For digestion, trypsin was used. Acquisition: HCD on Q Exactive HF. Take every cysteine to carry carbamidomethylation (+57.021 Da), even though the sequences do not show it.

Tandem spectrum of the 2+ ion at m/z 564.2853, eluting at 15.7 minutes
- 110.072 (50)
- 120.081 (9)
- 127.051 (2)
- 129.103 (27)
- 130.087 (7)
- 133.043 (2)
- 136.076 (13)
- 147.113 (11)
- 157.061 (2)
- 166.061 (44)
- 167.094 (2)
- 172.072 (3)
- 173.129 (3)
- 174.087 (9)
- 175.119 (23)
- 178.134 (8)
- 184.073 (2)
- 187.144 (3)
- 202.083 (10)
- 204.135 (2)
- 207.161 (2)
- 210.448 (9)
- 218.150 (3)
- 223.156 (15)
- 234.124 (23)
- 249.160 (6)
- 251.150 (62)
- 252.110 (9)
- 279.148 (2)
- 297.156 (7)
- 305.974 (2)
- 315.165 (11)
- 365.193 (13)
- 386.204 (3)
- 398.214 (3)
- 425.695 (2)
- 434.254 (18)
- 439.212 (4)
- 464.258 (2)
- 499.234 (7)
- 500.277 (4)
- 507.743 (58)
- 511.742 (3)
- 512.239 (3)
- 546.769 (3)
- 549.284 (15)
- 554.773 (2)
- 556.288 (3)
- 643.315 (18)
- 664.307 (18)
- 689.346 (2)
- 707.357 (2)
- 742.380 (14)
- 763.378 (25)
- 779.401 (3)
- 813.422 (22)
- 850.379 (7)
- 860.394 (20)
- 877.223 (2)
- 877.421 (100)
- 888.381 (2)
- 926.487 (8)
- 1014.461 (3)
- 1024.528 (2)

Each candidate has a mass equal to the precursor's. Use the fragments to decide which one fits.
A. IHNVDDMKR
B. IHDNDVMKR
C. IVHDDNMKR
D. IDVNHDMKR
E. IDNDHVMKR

A, peptide IHNVDDMKR.

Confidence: secure
Fragment matches:
110.072: immonium H
175.119: y1+
223.156: a2+
251.150: b2+
252.110: int(HN)
365.193: b3+
434.254: y3+
439.212: y7++
464.258: b4+
499.234: y8-NH3++
507.743: y8++
549.284: y4+
664.307: y5+
763.378: y6+
860.394: y7-NH3+
877.421: y7+